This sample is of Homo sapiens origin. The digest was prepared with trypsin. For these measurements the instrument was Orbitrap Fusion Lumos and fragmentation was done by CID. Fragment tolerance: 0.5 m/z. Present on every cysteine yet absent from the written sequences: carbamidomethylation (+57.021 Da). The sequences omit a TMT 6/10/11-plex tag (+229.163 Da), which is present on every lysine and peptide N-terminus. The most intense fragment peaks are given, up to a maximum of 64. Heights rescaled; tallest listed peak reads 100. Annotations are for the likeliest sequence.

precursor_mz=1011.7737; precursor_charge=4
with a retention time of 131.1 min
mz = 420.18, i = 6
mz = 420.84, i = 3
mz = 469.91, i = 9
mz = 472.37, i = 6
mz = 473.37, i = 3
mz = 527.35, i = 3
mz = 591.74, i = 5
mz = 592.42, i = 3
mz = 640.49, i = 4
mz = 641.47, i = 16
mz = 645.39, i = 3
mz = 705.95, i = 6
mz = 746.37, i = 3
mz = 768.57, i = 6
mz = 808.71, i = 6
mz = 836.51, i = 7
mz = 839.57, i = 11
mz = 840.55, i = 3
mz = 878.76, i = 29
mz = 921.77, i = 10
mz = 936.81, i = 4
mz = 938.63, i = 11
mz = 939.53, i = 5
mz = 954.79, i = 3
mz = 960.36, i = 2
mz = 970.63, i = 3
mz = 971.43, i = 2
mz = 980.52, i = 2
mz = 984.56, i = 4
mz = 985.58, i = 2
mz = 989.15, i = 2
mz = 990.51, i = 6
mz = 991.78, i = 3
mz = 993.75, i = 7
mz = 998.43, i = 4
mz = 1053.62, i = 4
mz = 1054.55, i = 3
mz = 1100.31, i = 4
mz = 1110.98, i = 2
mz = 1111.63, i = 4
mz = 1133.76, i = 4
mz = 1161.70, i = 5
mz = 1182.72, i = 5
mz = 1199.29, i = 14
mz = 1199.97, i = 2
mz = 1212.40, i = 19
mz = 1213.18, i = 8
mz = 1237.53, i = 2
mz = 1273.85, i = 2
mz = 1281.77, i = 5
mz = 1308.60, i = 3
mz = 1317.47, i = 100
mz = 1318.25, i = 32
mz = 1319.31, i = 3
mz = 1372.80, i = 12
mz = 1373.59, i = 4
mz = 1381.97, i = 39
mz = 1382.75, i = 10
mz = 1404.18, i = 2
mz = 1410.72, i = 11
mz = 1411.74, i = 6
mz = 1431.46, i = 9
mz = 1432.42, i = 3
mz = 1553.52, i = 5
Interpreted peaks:
1317.47 → y22^2
1381.97 → y23^2
878.76 → y15^2 or y22^3
1212.40 → y20^2
641.47 → b10^2
1372.80 → y23-H2O^2
839.57 → b6
1410.72 → b11
938.63 → b7
921.77 → y23^3
469.91 → b7^2
1431.46 → y24^2
768.57 → b5
472.37 → b2
1411.74 → b11+i
939.53 → b7+i
1553.52 → y26^2
1281.77 → b10
1182.72 → b9
640.49 → b4
1053.62 → b8
840.55 → b6+i
645.39 → y5
1054.55 → b8+i
Top hit: IEPAQAVDEVEPLPEDYYTRPVNLTEVTTLQQR at M+1
Confidence: speculative
Runners-up: IEPAQAVDEVEPLPEDYYTRPVN[+0.9840]LTEVTTLQQR (speculative)